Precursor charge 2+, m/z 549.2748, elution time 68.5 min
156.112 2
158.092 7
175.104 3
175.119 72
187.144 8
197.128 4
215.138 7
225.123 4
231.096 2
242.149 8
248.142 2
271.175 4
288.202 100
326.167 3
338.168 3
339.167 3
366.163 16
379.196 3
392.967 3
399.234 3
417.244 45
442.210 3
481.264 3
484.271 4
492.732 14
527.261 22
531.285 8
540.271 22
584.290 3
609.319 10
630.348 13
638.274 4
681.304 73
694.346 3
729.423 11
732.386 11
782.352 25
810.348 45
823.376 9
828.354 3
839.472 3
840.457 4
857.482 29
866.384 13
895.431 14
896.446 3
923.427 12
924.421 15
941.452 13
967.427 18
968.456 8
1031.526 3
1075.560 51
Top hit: ITEVTDELR with a sodium ion in place of a proton (+21.982 Da); the site is not settled
P(correct): 90%
Fragment assignments: 175.119 -> y1, 288.202 -> y2, 417.244 -> y3, 732.386 -> y6, 442.210 -> y7 2+, 492.732 -> y8 2+, 215.138 -> b2, 366.163 -> b3, 681.304 -> b6, 810.348 -> b7, 923.427 -> b8, 158.092 -> y1-NH3, 271.175 -> y2-NH3, 399.234 -> y3-H2O, 866.384 -> y7-NH3, 967.427 -> y8-NH3, 197.128 -> b2-H2O, 187.144 -> a2, 338.168 -> a3, 782.352 -> a7, 895.431 -> a8, 540.271 -> prec-H2O 2+

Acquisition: Recorded for this sample: organism: Synechococcus sp; material: cells; medium: Aquil synthetic seawater. The enzyme used for digestion was trypsin. Instrument of acquisition: Q Exactive.